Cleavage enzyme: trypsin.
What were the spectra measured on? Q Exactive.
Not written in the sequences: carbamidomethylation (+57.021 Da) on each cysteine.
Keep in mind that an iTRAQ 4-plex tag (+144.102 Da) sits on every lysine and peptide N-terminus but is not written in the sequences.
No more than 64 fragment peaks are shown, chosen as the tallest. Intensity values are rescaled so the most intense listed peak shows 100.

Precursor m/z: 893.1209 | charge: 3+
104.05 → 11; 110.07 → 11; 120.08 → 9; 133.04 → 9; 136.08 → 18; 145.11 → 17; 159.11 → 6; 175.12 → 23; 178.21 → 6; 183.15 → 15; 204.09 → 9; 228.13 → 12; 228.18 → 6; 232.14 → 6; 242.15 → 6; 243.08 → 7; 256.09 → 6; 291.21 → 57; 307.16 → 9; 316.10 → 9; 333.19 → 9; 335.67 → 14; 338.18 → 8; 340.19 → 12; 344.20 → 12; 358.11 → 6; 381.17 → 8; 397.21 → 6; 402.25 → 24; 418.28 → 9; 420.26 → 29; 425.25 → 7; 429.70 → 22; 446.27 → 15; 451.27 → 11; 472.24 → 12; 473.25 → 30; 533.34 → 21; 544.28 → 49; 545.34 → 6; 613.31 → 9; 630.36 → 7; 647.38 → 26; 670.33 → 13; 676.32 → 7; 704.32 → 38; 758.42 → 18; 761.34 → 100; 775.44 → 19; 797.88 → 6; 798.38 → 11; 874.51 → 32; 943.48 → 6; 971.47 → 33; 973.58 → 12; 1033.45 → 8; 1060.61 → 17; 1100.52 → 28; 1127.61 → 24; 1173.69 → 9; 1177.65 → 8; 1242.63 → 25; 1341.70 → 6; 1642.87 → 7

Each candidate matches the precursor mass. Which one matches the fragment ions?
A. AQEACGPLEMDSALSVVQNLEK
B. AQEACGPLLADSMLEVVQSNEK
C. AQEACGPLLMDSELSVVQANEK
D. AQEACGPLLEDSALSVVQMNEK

A fits best. Count of matched b and y ions: 16 for A, 8 for B, 8 for C and 9 for D.

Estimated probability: 99%
Ion assignments:
imm M	104.05
imm C(cam)	133.04
whole tag	145.11
int VQ	228.13
y1+	291.21
int PLE	340.19
b2+	344.20
int GPLE	397.21
y2-H2O+	402.25
y2+	420.26
b3+	473.25
y3+	533.34
b4+	544.28
y4-NH3+	630.36
y4+	647.38
a5+	676.32
b5+	704.32
y5-NH3+	758.42
b6+	761.34
y5+	775.44
y6+	874.51
a8+	943.48
b8+	971.47
y7+	973.58
y8+	1060.61
b9+	1100.52
y9+	1173.69